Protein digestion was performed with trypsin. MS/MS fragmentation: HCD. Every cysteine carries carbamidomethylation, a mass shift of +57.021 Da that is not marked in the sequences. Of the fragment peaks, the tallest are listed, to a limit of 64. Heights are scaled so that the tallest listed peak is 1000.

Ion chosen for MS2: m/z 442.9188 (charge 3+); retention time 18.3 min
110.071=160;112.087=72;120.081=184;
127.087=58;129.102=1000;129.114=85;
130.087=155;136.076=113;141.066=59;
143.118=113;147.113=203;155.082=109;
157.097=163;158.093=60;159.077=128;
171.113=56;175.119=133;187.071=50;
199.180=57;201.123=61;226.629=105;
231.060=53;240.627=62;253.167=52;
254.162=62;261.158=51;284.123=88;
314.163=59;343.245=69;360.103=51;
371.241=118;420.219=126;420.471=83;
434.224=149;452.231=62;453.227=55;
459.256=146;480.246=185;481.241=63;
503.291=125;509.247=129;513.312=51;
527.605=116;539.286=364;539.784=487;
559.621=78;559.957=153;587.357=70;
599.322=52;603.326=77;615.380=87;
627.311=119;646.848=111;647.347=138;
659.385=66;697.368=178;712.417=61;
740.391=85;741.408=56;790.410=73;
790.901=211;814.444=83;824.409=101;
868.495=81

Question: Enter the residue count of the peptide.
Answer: Residues: 10.

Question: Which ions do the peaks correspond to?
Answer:
129.10,y1-H2O
147.11,y1
480.25,b3
120.08,imm F
110.07,imm H
130.09,y1-NH3
459.26,y4
627.31,b4
129.11,a1
740.39,b5
868.50,b6
112.09,imm R-NH3
587.36,y5
240.63,b3 2+
314.16,b4 2+
599.32,a4
261.16,y2

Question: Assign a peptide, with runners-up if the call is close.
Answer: RWHFIKPTNK (prob. 99%)

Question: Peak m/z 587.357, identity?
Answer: m/z 587.357 represents y5, namely the last 5 residues (KPTNK), charge 1+.